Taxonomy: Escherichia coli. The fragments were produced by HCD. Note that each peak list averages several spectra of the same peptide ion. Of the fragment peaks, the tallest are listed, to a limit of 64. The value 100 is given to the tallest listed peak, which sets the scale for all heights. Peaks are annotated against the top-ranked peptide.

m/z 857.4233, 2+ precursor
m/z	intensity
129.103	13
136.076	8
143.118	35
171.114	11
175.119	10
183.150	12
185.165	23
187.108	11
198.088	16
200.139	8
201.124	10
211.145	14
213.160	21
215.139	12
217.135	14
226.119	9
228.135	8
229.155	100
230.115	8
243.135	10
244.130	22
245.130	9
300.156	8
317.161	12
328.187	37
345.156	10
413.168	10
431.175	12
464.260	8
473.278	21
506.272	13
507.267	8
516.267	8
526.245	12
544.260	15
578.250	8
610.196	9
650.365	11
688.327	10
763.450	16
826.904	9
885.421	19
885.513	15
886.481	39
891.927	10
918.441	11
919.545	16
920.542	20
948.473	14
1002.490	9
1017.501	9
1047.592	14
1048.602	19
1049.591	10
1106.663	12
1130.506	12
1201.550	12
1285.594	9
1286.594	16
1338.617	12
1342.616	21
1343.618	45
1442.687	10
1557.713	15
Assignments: 328.187 -> b3 | 185.165 -> a2 | 213.160 -> b2 | 763.450 -> y7 | 919.545 -> y9 | 1047.592 -> y11 | 650.365 -> y6 | 175.119 -> y1 | 464.260 -> y4
Leading candidate: VLDVGC(+79.97)GAGVLSVAFAR
P(correct): 99%
Formula: C72H121N20O24PS
Monoisotopic mass: 1712.8321 Da
Backbone bonds with an ion: 8 of 16
Stretches of unproven order: V1-L2, V4-C6, G7-A8, G9-V10, S12-V13, A14-A16